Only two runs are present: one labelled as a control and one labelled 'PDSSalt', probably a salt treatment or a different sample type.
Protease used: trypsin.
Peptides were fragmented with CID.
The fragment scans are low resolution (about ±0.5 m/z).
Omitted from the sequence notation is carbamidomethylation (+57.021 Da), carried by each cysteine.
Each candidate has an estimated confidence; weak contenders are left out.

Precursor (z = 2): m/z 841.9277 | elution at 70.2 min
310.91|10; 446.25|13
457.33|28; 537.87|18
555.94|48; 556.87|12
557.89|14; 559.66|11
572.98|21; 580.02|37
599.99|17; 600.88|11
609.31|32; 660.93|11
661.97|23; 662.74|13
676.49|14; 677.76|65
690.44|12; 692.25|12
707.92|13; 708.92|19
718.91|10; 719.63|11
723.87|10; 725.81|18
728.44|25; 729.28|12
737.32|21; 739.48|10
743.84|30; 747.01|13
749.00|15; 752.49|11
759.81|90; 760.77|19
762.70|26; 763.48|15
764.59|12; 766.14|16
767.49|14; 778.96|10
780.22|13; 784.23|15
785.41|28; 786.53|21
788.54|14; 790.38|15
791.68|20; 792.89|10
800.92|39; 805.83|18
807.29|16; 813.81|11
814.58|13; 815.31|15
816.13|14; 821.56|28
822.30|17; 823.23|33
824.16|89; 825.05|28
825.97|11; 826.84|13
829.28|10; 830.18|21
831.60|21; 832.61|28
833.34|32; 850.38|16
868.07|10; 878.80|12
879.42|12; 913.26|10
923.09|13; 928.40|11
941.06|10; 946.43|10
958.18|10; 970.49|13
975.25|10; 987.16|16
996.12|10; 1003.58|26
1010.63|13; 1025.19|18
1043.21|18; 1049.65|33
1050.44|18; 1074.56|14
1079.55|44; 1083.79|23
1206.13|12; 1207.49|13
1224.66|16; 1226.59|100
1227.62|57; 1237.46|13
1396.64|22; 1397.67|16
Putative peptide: SAQGIFNDLQYSLAR - 99%
Modifications: none
Calculated monoisotopic mass: 1681.8424 Da
Precursor error: -0.9 ppm
Explained intensity: 20%
Bonds covered: 7 of 14
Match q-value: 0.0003
Residues whose order the peaks leave open: S1-Q3, G4-I5, N7-D8, S12-R15
Assigned peaks:
446.25 → y4
457.33 → b5
609.31 → y5
737.32 → y6
815.31 → b8-H2O
850.38 → y7
928.40 → b9-H2O
946.43 → b9
1074.56 → b10
1079.55 → y9
1226.59 → y10
1227.62 → y10 isotope
1396.64 → y12
1397.67 → y12 isotope